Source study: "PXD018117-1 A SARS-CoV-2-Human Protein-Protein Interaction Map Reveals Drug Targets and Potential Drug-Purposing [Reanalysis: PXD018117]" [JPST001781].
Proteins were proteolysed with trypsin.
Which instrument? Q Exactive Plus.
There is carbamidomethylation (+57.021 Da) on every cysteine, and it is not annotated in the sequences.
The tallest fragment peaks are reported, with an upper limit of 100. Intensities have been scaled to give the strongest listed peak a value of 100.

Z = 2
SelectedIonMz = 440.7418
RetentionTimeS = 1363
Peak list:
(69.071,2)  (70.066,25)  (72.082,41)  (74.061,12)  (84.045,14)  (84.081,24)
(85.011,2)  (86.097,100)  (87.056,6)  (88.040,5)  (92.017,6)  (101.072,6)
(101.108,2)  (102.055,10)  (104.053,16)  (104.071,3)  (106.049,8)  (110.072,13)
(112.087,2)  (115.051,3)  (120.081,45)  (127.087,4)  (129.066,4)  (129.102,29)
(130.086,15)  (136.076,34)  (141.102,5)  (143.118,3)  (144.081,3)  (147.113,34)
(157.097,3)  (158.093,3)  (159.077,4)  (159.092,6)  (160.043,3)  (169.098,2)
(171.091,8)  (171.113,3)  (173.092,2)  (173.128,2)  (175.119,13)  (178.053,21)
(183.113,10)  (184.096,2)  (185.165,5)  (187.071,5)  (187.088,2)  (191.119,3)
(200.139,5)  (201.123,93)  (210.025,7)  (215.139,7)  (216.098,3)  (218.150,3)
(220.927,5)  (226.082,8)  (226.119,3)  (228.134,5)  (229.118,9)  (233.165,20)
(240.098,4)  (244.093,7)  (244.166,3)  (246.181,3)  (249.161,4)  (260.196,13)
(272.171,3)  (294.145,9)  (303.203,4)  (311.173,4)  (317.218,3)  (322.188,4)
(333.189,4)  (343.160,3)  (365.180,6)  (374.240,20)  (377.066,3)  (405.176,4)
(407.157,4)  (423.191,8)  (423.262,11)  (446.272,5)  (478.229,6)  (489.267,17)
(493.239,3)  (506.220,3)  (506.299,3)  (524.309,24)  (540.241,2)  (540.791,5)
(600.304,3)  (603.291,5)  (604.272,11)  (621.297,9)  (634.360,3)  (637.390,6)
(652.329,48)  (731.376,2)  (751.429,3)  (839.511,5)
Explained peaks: y1 +K (147.113), y2 +L (260.196), y3 +Y (423.262), y4 +T (524.309), y5 +I (637.390), y6 +N (751.429), b2 +EN (244.093), b5 +ITY (621.297), y1-H2O (129.102), y1-NH3 (130.086), y4-H2O (506.299), b2-H2O (226.082), b5-NH3 (604.272), a1 (102.055), a2 (216.098), imm(T) (74.061), imm(E-H2O) (84.045), imm(K-NH3) (84.081), imm(L/I) (86.097), imm(N) (87.056), imm(K) (101.108), imm(Y) (136.076)
Shortlist: {"ENITYLK": 0.99}
Modified residues: none
Chemical formula: C40H65N9O13
Calculated monoisotopic mass: 879.4702 Da
Mass error: -1.3 ppm
Share of listed intensity explained: 37%
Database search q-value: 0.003
Stretches of unproven order: none